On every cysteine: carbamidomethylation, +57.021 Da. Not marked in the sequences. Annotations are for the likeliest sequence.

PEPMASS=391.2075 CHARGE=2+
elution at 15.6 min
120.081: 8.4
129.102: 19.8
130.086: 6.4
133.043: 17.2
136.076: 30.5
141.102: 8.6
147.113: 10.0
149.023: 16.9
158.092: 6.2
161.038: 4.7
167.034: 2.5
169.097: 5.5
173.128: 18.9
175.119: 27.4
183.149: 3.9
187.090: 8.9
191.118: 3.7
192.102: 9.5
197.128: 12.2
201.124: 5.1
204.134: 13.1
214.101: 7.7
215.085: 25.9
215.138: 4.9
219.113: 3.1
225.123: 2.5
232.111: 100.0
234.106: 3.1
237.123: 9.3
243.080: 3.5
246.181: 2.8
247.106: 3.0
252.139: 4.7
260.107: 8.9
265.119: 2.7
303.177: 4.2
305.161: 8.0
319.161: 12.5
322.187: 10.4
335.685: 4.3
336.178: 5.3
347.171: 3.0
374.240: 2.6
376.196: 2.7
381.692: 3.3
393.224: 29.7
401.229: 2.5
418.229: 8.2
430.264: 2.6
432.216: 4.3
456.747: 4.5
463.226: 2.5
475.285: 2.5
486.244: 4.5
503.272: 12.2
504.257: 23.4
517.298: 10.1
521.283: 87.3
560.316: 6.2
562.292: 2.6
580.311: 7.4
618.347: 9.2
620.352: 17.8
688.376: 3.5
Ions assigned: 129.102 (y_1-H2O); 130.086 (y_1-NH3); 136.076 (imm(Y)); 147.113 (y_1); 204.134 (y_2); 237.123 (a_2); 247.106 (b_2-H2O); 265.119 (b_2); 319.161 (y_3); 418.229 (y_4); 517.298 (y_5); 618.347 (y_6)
Match: YTVVDGK - 99%
Mods: none
Theoretical neutral mass: 780.4018 Da
Intensity explained: 19%
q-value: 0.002
From protein: Beta-1,3-galactosyl-O-glycosyl-glycoprotein beta-1,6-N-acetylglucosaminyltransferase (Gcnt1, Q09324)
Organism: Mus musculus
Stretches of unproven order: none

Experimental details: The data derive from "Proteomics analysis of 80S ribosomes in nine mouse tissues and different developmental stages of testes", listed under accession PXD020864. In terms of species, the sample is from Mus musculus. Conditions of this sample: material: kidney; time: adult; extract: 80S ribosome (monosome) proteins. Protease: trypsin. Mass spectrometer Orbitrap Fusion Lumos, fragmentation HCD.